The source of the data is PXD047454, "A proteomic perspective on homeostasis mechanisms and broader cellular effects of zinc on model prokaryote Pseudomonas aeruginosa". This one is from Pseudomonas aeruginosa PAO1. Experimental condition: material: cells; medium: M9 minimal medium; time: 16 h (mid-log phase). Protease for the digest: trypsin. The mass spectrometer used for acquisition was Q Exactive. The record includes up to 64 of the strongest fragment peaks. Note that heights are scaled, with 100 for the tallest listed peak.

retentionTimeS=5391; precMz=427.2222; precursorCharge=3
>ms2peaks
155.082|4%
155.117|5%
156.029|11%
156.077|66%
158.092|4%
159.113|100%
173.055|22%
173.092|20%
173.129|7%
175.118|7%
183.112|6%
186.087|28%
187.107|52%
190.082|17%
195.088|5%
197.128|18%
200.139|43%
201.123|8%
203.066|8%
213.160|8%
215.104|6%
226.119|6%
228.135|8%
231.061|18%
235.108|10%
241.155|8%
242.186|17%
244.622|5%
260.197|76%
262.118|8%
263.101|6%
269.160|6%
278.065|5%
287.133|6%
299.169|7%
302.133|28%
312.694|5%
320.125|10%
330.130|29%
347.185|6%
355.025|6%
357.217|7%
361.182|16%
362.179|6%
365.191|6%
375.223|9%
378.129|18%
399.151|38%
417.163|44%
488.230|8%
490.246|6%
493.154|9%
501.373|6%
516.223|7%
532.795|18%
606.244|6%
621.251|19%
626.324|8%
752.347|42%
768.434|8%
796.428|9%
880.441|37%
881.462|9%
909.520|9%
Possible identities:
1. TANIKDFDDLK, very high
Elemental formula: C56H90N14O20
Explained intensity: 24%
Bonds covered: 7 of 10
From protein: L-glutamate/L-aspartate-binding protein (PA1342, Q9I402)
Residues: 140-150
Measured neutral mass: 1278.645 Da
Residues the ladder does not order: T1-A2, D6-F7, L10-K11
Ions assigned:
155.08  b2-H2O
173.09  b2
242.19  y2-H2O
260.20  y2
287.13  b3
299.17  int. ANI
357.22  y3-H2O
375.22  y3
378.13  int. DFD
490.25  y4
493.15  int. DFDD
752.35  y6
880.44  y7